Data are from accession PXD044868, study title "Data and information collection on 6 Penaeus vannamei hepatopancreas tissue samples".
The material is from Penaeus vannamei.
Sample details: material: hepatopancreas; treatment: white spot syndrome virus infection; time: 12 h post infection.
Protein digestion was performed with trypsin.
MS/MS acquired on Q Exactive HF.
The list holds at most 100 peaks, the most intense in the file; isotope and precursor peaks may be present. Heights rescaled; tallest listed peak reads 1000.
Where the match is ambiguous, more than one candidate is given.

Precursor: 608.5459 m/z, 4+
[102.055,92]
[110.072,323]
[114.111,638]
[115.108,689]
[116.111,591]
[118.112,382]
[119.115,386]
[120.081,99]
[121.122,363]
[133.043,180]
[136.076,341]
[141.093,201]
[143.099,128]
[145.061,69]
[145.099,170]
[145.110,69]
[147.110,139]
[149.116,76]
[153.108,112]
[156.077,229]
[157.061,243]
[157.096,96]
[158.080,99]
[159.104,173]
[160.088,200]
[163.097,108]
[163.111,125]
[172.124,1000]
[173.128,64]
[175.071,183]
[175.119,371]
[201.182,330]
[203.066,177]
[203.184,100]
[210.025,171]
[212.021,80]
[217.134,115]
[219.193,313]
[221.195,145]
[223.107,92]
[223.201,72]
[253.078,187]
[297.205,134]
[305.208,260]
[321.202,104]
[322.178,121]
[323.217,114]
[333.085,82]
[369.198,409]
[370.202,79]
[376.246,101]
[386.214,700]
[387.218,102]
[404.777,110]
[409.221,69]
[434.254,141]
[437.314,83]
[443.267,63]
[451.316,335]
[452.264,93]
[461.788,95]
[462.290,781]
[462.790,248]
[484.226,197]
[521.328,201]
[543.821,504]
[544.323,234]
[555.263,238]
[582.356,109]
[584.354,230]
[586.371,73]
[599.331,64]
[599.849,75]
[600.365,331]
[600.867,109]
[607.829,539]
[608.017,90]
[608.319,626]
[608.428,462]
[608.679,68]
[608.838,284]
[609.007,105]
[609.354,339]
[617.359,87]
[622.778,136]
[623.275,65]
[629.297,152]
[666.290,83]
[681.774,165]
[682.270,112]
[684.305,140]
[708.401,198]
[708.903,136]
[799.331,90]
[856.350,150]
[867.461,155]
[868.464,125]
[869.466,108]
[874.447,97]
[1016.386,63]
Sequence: (itraq8)-AK(itraq8)DYLTDC(cam)GDEADGHR
Probability correct: 99%
Competing matches: n/a
Modifications: an iTRAQ 8-plex tag on the N-terminus, an iTRAQ 8-plex tag on K2 and carbamidomethylation on C8
Formula: C87[13C]14H159N29[15N]2O36S
Calculated mass: 2430.1695 Da
Precursor error: -6.2 ppm
Backbone bonds with an ion: 13 of 15
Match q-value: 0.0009
Protein match: Uncharacterized protein (C7M84_000313, A0A423TWU9)
Order taken from the database: T6-D7, G14-H15
Annotated peaks: 102.055 is immonium E, 110.072 is immonium H, 114.111 is reporter ion, 115.108 is reporter ion, 116.111 is reporter ion, 118.112 is reporter ion, 119.115 is reporter ion, 121.122 is reporter ion, 133.043 is immonium C(cam), 136.076 is immonium Y, 175.119 is y1, 333.085 is int(DC(cam)G), 369.198 is y3, 370.202 is y3 isotope, 376.246 is b1, 404.777 is b2 2+, 462.290 is b3 2+, 462.790 is b3 2+ isotope, 484.226 is y4, 543.821 is b4 2+, 544.323 is b4 2+ isotope, 555.263 is y5, 600.365 is b5 2+, 600.867 is b5 2+ isotope, 666.290 is y6-H2O, 684.305 is y6, 708.401 is b7 2+, 708.903 is b7 2+ isotope, 799.331 is y7, 856.350 is y8, 874.447 is b10 2+, 1016.386 is y9